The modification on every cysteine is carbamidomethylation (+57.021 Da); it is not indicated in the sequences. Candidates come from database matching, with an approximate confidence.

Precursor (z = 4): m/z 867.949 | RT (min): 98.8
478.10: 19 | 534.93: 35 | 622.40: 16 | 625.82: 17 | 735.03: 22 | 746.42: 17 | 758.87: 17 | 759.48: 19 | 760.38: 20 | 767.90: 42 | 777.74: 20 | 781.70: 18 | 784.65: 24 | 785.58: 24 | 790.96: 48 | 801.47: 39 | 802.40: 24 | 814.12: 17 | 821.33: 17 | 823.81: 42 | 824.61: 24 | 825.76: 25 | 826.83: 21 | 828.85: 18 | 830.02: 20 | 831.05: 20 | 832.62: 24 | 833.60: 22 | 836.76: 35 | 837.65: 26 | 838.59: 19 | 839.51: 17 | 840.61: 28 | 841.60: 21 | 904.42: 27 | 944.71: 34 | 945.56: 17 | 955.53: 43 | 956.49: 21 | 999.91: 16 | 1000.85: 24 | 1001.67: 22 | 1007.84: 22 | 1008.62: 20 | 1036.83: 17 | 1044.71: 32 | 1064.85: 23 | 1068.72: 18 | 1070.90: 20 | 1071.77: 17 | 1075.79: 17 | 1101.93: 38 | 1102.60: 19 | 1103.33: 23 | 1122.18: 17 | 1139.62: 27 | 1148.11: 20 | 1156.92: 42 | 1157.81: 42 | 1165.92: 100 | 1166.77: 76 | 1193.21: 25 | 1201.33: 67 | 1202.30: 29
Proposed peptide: TNDRPSIGNLAGANSLLNALPEEVIQHTFNLK + a sodium ion in place of a proton (+21.982 Da) (site open)
Match probability: 0.90
Lower-ranked matches: none in contention
Neutral mass: 3467.767 Da
Fragment matches:
478.10: 19 = unknown | 534.93: 35 = b10(2+) | 622.40: 16 = y5 | 625.82: 17 = unknown | 735.03: 22 = b15(2+) or y19(3+) | 746.42: 17 = unknown | 758.87: 17 = unknown | 759.48: 19 = y6 | 760.38: 20 = unknown | 767.90: 42 = unknown | 777.74: 20 = unknown | 781.70: 18 = unknown | 784.65: 24 = b7 | 785.58: 24 = unknown | 790.96: 48 = unknown | 801.47: 39 = y22(3+) | 802.40: 24 = unknown | 814.12: 17 = unknown | 821.33: 17 = unknown | 823.81: 42 = unknown | 824.61: 24 = unknown | 825.76: 25 = unknown | 826.83: 21 = unknown | 828.85: 18 = unknown | 830.02: 20 = unknown | 831.05: 20 = unknown | 832.62: 24 = unknown | 833.60: 22 = unknown | 836.76: 35 = unknown | 837.65: 26 = unknown | 838.59: 19 = unknown | 839.51: 17 = unknown | 840.61: 28 = unknown | 841.60: 21 = unknown | 904.42: 27 = unknown | 944.71: 34 = y16(2+) | 945.56: 17 = unknown | 955.53: 43 = b9 | 956.49: 21 = b9+i | 999.91: 16 = unknown | 1000.85: 24 = y8 | 1001.67: 22 = unknown | 1007.84: 22 = unknown | 1008.62: 20 = unknown | 1036.83: 17 = unknown | 1044.71: 32 = y18(2+) | 1064.85: 23 = unknown | 1068.72: 18 = b10 | 1070.90: 20 = unknown | 1071.77: 17 = unknown | 1075.79: 17 = unknown | 1101.93: 38 = y19(2+) | 1102.60: 19 = unknown | 1103.33: 23 = unknown | 1122.18: 17 = unknown | 1139.62: 27 = b11 | 1148.11: 20 = unknown | 1156.92: 42 = unknown | 1157.81: 42 = unknown | 1165.92: 100 = y21(2+) | 1166.77: 76 = unknown | 1193.21: 25 = unknown | 1201.33: 67 = y22(2+) | 1202.30: 29 = unknown

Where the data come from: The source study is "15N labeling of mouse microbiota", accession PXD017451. Conditions of this sample: organism: Mus musculus gut microbiota; material: stool; treatment: 15N-labelled diet; mixture: labelled sample plus unlabelled day 0 reference. The digest was prepared with trypsin. Instrument: LTQ Orbitrap Elite, CID. Low-resolution MS/MS; allow 0.5 m/z on fragment masses.